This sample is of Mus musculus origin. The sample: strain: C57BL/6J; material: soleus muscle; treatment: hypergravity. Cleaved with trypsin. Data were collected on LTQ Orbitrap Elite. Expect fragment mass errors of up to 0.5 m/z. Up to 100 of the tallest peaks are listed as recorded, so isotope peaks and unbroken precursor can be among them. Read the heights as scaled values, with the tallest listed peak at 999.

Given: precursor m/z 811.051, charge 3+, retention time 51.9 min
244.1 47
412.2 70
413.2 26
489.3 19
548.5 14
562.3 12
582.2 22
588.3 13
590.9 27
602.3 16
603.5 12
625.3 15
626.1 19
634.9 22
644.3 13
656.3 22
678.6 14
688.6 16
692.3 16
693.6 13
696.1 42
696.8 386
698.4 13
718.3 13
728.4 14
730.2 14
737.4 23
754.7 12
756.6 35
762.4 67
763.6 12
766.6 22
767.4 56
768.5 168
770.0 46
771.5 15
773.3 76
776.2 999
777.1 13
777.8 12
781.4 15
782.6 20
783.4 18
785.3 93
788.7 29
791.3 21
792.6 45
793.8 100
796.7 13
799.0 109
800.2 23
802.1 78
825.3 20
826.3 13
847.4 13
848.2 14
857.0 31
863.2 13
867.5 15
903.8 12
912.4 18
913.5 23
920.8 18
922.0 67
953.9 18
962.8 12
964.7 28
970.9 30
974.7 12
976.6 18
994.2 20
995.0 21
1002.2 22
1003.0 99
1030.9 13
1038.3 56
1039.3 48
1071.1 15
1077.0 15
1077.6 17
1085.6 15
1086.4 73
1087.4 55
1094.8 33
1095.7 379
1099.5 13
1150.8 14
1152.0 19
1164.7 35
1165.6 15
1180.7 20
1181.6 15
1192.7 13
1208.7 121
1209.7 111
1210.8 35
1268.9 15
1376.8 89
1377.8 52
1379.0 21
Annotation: no ion series assigned
Top candidate: none found
Measured neutral mass: 2430.131 Da